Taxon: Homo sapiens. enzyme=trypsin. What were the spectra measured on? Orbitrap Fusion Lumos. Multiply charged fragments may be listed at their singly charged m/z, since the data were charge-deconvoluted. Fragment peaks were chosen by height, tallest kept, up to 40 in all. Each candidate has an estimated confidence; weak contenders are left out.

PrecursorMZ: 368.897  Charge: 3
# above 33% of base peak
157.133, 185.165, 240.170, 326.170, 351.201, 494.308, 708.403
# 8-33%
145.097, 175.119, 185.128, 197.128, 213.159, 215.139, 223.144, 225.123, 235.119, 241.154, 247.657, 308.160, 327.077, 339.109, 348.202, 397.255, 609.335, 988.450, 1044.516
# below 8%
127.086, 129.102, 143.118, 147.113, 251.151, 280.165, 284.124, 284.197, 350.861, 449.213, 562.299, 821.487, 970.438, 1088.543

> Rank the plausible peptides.
  LVAIVDPHIK (firm, 99%)

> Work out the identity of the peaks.
* 147.113 = y1
* 397.255 = y3
* 494.308 = y4
* 247.657 = y4^2
* 609.335 = y5
* 708.403 = y6
* 821.487 = y7
* 213.159 = b2
* 284.197 = b3
* 129.102 = y1-H2O
* 185.165 = a2
* 348.202 = internal PHI
* 449.213 = internal VDPH

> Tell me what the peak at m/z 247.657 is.
m/z 247.657 represents y4^2, namely the last 4 residues (PHIK), charge 2+.

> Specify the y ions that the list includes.
y1, y3, y4, y5, y6 and y7.

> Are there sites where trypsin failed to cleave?
None were missed.

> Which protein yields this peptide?
Neutral alpha-glucosidase AB (GANAB, Q14697), residues 463 to 472.